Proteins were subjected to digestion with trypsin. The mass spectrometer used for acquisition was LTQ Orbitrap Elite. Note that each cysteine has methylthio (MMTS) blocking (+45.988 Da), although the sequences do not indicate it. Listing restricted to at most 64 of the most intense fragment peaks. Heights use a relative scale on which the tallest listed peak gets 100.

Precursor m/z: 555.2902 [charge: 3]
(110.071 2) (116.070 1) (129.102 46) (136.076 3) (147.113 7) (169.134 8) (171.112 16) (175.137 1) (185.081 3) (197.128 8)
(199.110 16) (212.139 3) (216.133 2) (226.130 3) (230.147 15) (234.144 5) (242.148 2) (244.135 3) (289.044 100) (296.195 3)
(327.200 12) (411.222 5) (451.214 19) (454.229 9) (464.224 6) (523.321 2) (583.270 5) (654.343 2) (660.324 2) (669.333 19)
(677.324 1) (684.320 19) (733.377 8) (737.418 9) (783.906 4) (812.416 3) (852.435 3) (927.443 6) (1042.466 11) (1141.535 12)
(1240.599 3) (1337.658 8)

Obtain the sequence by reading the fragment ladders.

The 3+ precursor at m/z 555.2902 corresponds to a neutral mass of 1662.849 Da.

y-ion ladder, read starting at the C-terminus, from H2O plus a proton (19.018):
y1 147.113: +128.095 = K
y2 234.144: +87.031 = S
y4 454.229: +220.085 = a gap that fits G + Y (order open)
y5 583.270: +129.041 = E
y6 684.320: +101.050 = T
y7 812.416: +128.096 = K
y8 927.443: +115.027 = D
y9 1042.466: +115.023 = D
y10 1141.535: +99.069 = V
y11 1240.599: +99.064 = V
y12 1337.658: +97.059 = P
From the final y ion to the full peptide (MH+): 326.20 = a gap of unknown composition

b series | from N-terminus | start H+ (1.007):
b2 199.110: +198.103 = a gap that fits P + T (order open)
b3 327.200: +128.090 = K
b5 523.321: +196.121 = a gap that fits P + V (order open)
b7 737.418: +214.097 = a gap that fits D + V (order open)
b8 852.435: +115.017 = D

Result: {198.103}KPVVDDKTE{220.085}SK, incomplete where a mass is shown.

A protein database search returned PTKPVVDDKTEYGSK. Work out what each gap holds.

198.103: PT, 198.100 by calculation
220.085: YG, 220.085 by calculation
The whole peptide comes to 1662.846 Da, against 1662.849 measured.

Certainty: confident, 99%
Fragment ions: y1-18 = 129.102, imm. Y = 136.076, y1 = 147.113, int(PV-28) = 169.134, a2 = 171.112, int(PV) = 197.128, b2 = 199.110, y2-18 = 216.133, y2 = 234.144, int(PVV) = 296.195, b3 = 327.200, int(PVVD) = 411.222, y4 = 454.229, y8^2+ = 464.224, b5 = 523.321, y5 = 583.270, int(PVVDDK) = 654.343, y12-18^2+ = 660.324, y12^2+ = 669.333, y6 = 684.320, y13^2+ = 733.377, b7 = 737.418, y14^2+ = 783.906, y7 = 812.416, b8 = 852.435, y8 = 927.443, y9 = 1042.466, y10 = 1141.535, y11 = 1240.599, y12 = 1337.658